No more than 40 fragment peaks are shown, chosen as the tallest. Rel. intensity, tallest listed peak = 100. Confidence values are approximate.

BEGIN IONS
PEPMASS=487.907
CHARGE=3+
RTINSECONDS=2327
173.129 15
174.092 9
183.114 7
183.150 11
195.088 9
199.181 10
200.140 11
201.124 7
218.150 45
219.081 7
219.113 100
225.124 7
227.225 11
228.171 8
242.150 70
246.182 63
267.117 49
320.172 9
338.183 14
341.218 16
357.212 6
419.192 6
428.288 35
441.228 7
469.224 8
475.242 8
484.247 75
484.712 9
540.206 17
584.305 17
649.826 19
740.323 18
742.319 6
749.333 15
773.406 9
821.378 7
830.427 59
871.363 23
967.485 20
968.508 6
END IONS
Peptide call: YMSIHGSEEPIAK 0.99
Monoisotopic mass: 1460.6970 Da
Matched intensity: 47%
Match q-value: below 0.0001
Protein: Zinc finger protein 346 (znf346, A2RV29)
Precursor neutral mass: 1460.699 Da
Order taken from the database: S3-I4, S7-E9, P10-I11, A12-K13
Ions assigned:
internal HG: 195.09
y2-H2O: 200.14
y2-NH3: 201.12
y2: 218.15
internal MS: 219.08
a2: 267.12
internal SIH-H2O: 320.17
internal SIH: 338.18
y4: 428.29
internal MSIH: 469.22
y9-H2O 2+: 475.24
y9 2+: 484.25
y11 2+: 584.31
y12 2+: 649.83
y7: 773.41
y8: 830.43
y9: 967.49

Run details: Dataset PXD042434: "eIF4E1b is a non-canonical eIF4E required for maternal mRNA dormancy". The sample was prepared from Danio rerio. Cleavage enzyme: trypsin. Fragmentation: HCD.